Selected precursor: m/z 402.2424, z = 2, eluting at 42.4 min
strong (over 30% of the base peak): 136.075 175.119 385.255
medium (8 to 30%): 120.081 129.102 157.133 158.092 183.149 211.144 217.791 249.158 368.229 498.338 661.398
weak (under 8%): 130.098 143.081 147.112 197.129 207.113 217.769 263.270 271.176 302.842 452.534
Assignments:
* 175.119 = y_1
* 385.255 = y_3
* 498.338 = y_4
* 661.398 = y_5
* 143.081 = b_2
* 158.092 = y_1-17
* 271.176 = y_2-17
* 368.229 = y_3-17
* 183.149 = int IP-28
* 211.144 = int IP
* 136.075 = imm Y
Hits:
* AAYIPLR (99%)
Molecular formula: C38H62N10O9 | Monoisotopic mass: 802.4701 Da | From protein: DNA polymerase I (polA, B4EZ66) | Species: Proteus mirabilis

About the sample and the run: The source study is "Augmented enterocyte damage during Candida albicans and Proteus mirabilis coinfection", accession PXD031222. The study's record names Candida albicans and Proteus mirabilis HI4320. Conditions of this sample: strain: HI4320; medium: KBM cell culture medium; treatment: none (unconditioned medium); time: 5 h. Proteolysis was carried out with trypsin. Run on Q Exactive HF.